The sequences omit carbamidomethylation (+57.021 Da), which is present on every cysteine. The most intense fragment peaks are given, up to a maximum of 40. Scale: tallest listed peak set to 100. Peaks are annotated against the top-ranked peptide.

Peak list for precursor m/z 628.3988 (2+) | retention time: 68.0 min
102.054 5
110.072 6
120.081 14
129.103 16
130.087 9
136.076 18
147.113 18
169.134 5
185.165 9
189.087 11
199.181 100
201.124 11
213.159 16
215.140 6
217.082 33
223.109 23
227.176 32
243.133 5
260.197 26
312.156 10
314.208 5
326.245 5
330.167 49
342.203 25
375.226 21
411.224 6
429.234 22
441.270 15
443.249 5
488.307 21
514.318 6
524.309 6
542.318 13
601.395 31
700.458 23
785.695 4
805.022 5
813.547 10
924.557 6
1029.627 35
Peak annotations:
imm. E: 102.054
y1-H2O: 129.103
y1-NH3: 130.087
y1: 147.113
LV-CO internal: 185.165
SE-CO internal: 189.087
a2: 199.181
LS internal: 201.124
LV internal: 213.159
EL-CO internal: 215.140
SE internal: 217.082
b2: 227.176
EL internal: 243.133
y2: 260.197
LSE-H2O internal: 312.156
b3: 314.208
LVL internal: 326.245
LSE internal: 330.167
ELV internal: 342.203
y3: 375.226
SELV internal: 429.234
VLLD internal: 441.270
b4: 443.249
y4: 488.307
y5: 601.395
y6: 700.458
y7: 813.547
y9: 1029.627
Peptide matches: {"LLSELVLLDLK": "99%"}
Mods: none
Chemical formula: C59H106N12O17
Calculated monoisotopic mass: 1254.7799 Da
Precursor mass error: +2.5 ppm
Backbone bonds with an ion: 9 of 10
Order not fixed by the main ion series: none

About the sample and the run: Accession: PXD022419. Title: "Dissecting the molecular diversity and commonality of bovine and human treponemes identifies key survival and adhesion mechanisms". Proteolytic enzyme: trypsin. Acquisition was done on Q Exactive.